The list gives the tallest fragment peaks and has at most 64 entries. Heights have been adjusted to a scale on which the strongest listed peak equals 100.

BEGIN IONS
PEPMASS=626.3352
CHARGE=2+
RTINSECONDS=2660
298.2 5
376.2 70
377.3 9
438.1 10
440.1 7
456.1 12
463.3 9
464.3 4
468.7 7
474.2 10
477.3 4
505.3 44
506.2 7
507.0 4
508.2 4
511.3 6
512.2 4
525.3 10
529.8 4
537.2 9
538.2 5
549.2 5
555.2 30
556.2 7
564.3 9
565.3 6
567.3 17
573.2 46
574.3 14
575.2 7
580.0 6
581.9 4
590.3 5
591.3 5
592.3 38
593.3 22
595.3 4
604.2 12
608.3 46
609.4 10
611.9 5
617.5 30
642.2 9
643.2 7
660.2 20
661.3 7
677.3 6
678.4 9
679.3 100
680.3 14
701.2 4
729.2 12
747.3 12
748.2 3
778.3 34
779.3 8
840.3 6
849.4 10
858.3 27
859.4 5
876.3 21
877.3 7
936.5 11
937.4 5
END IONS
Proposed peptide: DSISAVSSEK[+229.1629]
Match probability: 0.99
Modifications: a TMT 6/10/11-plex tag on K10; Elemental formula: C49[13C]4H91N12[15N]O21; Calculated monoisotopic mass: 1250.6557 Da; Mass error: +0.1 ppm; Share of listed intensity explained: 68%; Backbone bonds with an ion: 8 of 9; From protein: Microtubule-associated protein 1B (MAP1B, P46821); Taxon: Homo sapiens; Order not fixed by the main ion series: D1-S2
Fragment ions:
679.3	y4
376.2	y1
573.2	b6
505.3	y2
592.3	y3
778.3	y5
617.5	precursor-H2O++
555.2	b6-H2O
858.3	b9-H2O
876.3	b9
660.2	b7
680.3	y4 isotope
456.1	b5-H2O
729.2	b8-H2O
747.3	b8
936.5	y7
849.4	y6
474.2	b5
525.3	y8++
377.3	y1 isotope
642.2	b7-H2O
779.3	y5 isotope
506.2	y2 isotope
556.2	b6-H2O isotope
877.3	b9 isotope
937.4	y7 isotope
859.4	b9-H2O isotope
298.2	b3-H2O
748.2	b8 isotope

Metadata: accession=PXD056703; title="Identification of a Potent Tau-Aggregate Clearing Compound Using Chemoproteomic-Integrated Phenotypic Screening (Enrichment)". Sample origin: Homo sapiens. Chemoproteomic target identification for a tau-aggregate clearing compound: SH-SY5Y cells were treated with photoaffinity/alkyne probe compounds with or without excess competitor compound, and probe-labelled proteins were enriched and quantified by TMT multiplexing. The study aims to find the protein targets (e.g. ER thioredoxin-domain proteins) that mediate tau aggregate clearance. Experimental condition: strain: SH-SY5Y; material: cell lysate; extract: streptavidin enrichment of probe-labelled proteins. Enzyme used for proteolysis: trypsin. Fragmentation: CID; instrument: Orbitrap Fusion Lumos. Fragments were measured at unit resolution, so match them within 0.5 m/z.